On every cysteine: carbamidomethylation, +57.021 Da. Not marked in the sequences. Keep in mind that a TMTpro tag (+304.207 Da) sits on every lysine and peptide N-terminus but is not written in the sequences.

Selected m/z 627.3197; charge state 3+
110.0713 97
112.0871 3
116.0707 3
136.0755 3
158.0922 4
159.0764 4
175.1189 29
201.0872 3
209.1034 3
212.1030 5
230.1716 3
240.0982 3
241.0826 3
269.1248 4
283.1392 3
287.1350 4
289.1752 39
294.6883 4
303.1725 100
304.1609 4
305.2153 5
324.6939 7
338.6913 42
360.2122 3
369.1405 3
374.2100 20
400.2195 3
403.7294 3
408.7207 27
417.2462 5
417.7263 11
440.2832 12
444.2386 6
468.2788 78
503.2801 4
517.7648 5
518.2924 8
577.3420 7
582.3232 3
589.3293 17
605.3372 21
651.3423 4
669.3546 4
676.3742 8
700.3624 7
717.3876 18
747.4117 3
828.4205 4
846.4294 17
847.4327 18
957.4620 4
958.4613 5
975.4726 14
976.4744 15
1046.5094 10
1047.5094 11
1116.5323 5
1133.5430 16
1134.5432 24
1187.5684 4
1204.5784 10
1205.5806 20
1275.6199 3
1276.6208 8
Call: YHAASAEEQATIER
Confidence: 99%
Formula: C74[13C]7H127N21[15N]2O28
Monoisotopic mass: 1878.9396 Da
Error: -1.3 ppm
Explained intensity: 81%
Bonds covered: 13 of 13
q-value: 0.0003
Species: Homo sapiens
Stretches of unproven order: none
Interpreted peaks:
m/z 175.1189: y1
m/z 304.1609: y2
m/z 417.2462: y3
m/z 518.2924: y4
m/z 589.3293: y5
m/z 717.3876: y6
m/z 846.4294: y7
m/z 975.4726: y8
m/z 1046.5094: y9
m/z 1133.5430: y10
m/z 1204.5784: y11
m/z 1275.6199: y12
m/z 468.2788: b1
m/z 605.3372: b2
m/z 303.1725: b2^2+
m/z 676.3742: b3
m/z 338.6913: b3^2+
m/z 747.4117: b4
m/z 374.2100: b4^2+
m/z 417.7263: b5^2+
m/z 517.7648: b7^2+
m/z 158.0922: y1-NH3
m/z 287.1350: y2-NH3
m/z 400.2195: y3-NH3
m/z 700.3624: y6-NH3
m/z 828.4205: y7-H2O
m/z 957.4620: y8-H2O
m/z 408.7207: b5-H2O^2+
m/z 444.2386: b6-H2O^2+
m/z 440.2832: a1
m/z 577.3420: a2
m/z 159.0764: internal AS
m/z 201.0872: internal AE
m/z 209.1034: internal HA
m/z 110.0713: H immonium
m/z 112.0871: R-NH3 immonium
m/z 136.0755: Y immonium
m/z 305.2153: intact tag
m/z 847.4327: y7 13C
m/z 976.4744: y8 13C
m/z 1047.5094: y9 13C

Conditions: The sample under study is from Homo sapiens. Recorded for this sample: material: cells. Protein cleavage by trypsin. Ions fragmented via HCD.